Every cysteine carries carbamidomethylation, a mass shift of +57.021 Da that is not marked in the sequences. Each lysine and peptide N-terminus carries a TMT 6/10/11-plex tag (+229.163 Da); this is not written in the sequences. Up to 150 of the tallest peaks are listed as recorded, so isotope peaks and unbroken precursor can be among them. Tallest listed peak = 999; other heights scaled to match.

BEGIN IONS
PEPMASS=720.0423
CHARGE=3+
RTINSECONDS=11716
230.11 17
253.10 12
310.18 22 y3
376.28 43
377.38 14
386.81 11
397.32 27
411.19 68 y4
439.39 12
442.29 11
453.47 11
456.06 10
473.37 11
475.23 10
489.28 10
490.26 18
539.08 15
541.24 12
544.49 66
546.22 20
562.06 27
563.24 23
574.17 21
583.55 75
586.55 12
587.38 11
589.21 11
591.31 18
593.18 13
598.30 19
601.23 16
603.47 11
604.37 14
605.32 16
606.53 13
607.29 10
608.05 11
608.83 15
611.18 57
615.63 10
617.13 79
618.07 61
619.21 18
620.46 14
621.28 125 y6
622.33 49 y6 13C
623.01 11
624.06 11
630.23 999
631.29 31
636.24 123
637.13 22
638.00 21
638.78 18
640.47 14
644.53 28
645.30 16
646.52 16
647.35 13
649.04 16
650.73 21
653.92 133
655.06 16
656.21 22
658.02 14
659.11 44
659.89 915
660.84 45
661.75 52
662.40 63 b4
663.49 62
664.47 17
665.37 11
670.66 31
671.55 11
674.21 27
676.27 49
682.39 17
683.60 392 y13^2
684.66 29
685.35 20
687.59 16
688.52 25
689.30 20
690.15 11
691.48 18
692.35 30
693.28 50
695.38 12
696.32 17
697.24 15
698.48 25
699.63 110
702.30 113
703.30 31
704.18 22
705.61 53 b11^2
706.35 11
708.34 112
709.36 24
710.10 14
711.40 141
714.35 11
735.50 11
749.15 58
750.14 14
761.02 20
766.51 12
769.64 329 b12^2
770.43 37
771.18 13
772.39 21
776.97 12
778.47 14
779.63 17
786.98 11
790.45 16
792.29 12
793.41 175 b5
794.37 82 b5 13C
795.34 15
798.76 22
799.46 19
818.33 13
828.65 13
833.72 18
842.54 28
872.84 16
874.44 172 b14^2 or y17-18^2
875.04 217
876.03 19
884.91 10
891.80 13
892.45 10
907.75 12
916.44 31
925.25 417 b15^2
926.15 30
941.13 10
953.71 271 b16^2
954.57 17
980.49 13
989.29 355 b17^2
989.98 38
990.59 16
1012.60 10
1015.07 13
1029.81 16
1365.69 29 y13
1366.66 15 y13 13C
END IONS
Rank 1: YVAVMPPHIGDQPLTGAY
P(correct): 0.99
Close rivals: n/a
Chemical formula: C97[13C]4H153N22[15N]O27S
Precursor error: -3.7 ppm
Explained intensity: 32%
Bond coverage: 8 of 17
Residues the ladder does not order: Y1-V4, P6-D11, P13-L14

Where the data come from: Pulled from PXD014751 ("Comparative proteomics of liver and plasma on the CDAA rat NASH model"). Sampled organism(s): Rattus norvegicus. Recorded for this sample: strain: Han Wistar (RjHan:WI); time: 12 weeks on diet; diet: CDAA and CSAA animals mixed in one TMT plex. Digestion enzyme: trypsin. The fragmentation method was CID, and the measurements were made on Orbitrap Fusion Lumos. Low-resolution MS/MS; allow 0.5 m/z on fragment masses.